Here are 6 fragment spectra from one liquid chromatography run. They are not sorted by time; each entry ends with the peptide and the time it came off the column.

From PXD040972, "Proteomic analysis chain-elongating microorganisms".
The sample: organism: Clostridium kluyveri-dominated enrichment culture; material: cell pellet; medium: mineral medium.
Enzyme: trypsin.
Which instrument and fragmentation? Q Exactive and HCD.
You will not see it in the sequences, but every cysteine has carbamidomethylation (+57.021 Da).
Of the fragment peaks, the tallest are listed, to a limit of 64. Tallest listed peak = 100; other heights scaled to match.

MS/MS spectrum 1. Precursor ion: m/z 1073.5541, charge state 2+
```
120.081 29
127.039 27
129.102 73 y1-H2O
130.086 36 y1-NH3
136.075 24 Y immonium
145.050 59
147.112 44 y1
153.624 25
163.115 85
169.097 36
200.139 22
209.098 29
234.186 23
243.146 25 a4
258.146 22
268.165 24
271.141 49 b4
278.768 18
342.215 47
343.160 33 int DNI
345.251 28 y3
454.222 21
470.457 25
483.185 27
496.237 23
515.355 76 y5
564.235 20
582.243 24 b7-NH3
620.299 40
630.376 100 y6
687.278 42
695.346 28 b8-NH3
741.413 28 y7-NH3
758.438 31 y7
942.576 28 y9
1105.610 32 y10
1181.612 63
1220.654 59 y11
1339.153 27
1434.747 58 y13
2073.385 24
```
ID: GGVGVDNIDVDYALQN[+0.9840]GIVVK - confident, 99%
RT: 106.2 min

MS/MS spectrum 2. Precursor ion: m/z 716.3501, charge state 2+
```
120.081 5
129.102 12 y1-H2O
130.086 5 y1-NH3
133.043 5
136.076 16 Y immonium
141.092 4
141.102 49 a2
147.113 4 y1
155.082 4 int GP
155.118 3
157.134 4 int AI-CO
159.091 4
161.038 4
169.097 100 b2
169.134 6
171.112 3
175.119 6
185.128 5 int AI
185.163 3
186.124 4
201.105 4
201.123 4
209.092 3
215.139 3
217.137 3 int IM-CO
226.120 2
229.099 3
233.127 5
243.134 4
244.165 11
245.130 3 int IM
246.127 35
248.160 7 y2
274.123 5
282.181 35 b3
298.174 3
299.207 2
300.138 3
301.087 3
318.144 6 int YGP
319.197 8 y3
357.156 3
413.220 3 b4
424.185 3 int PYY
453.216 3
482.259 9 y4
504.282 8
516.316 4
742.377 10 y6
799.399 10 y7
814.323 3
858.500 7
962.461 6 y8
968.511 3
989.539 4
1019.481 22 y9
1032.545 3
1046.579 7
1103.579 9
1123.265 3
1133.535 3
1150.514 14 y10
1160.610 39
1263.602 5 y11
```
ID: PAIMGYGPYYATK - confident, 99%
RT: 77.6 min

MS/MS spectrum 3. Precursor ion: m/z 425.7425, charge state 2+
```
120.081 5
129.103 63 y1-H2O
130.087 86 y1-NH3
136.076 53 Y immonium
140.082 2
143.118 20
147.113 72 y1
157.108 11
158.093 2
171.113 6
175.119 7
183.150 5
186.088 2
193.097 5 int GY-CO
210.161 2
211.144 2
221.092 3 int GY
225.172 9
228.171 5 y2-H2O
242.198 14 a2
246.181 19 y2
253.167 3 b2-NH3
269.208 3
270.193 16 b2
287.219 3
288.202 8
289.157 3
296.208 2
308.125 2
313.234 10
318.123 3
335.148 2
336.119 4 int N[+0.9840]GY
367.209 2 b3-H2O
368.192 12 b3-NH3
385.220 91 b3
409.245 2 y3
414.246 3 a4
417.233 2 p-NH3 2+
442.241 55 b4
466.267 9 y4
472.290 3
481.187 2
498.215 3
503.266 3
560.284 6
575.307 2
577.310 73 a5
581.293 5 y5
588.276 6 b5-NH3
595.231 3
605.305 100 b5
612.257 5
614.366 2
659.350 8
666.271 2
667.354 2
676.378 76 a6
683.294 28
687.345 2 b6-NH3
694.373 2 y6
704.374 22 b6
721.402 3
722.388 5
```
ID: RIN[+0.9840]GYVK - confident, 99%
RT: 9.5 min

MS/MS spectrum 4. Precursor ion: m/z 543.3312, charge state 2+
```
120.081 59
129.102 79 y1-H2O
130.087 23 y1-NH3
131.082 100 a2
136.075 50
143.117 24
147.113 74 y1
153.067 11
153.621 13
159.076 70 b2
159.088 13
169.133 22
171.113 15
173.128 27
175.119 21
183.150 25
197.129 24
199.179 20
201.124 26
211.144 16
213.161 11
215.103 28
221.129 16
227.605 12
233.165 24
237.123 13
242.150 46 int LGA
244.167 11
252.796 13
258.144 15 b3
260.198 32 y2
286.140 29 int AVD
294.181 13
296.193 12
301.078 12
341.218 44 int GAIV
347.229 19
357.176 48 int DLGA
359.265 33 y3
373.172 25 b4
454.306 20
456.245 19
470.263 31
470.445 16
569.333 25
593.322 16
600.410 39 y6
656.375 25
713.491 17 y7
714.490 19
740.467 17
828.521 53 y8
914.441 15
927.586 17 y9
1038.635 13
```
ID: SAVDLGAIVIK - confident, 99%
RT: 83.3 min

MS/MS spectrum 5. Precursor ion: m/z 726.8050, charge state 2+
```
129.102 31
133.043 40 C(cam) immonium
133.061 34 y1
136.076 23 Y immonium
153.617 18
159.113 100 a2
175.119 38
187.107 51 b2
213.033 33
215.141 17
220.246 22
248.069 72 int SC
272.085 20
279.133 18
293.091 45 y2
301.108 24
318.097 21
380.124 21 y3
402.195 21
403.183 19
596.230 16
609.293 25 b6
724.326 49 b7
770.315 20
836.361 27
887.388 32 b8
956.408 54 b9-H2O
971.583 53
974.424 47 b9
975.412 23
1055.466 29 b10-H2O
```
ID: SVVDAHDYSVSCN - confident, 99%
RT: 45.8 min

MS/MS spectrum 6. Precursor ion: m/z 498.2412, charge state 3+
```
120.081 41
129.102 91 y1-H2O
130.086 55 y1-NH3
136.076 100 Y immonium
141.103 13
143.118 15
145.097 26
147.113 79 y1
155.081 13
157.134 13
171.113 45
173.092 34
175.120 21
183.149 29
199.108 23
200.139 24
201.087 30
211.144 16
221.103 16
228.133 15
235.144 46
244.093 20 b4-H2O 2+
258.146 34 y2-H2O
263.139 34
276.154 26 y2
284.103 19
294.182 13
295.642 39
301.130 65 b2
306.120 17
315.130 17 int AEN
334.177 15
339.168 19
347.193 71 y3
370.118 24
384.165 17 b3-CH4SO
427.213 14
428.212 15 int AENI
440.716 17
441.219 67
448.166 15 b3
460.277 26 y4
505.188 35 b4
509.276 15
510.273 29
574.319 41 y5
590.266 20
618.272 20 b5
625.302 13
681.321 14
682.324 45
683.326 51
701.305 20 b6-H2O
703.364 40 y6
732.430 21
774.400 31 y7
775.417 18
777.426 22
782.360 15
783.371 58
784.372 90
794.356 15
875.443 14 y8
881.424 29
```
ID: YHM[+15.9949]GITAENIAEK - probable, 90% or YHM[+15.9949]GITAENLAEK - unlikely, 10%
The I/L forms fit the peaks equally well.
RT: 34.9 min